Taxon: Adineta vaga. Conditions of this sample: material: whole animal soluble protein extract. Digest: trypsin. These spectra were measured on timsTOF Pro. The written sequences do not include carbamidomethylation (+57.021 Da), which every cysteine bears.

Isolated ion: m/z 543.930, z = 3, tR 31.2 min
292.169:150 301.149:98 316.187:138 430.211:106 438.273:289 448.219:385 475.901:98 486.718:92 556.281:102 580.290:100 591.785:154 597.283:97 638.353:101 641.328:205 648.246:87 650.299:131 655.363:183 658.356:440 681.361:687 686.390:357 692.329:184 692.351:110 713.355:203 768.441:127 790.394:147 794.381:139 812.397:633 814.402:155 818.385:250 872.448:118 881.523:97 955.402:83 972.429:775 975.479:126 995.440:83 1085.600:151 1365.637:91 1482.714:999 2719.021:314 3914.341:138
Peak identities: {"y3 +YKK": 438.273, "y5 +DQ": 681.361, "y6 +M": 812.397, "y7 +C": 972.429, "y7^2": 486.718, "y9^2 +PL": 591.785, "y11^2 +KD": 713.355, "y11^3": 475.901, "y12 +G": 1482.714, "b4": 448.219, "b6 +PL": 658.356, "b7 +C": 818.385, "y6-18": 794.381, "y7-17": 955.402, "b4-18": 430.211, "b6-17": 641.328, "a7": 790.394, "int. GKD": 301.149}
What it could be:
1. FGKDPLCMDQYKK (confidence 0.99)
Modified residues: only the fixed ones | Calculated monoisotopic mass: 1628.7691 Da | Bonds covered: 7 of 12 | Protein: Choline/carnitine acyltransferase domain-containing protein (EDS130_LOCUS11981, A0A814CJB3) | Residues: 186-198 | Precursor neutral mass: 1628.768 Da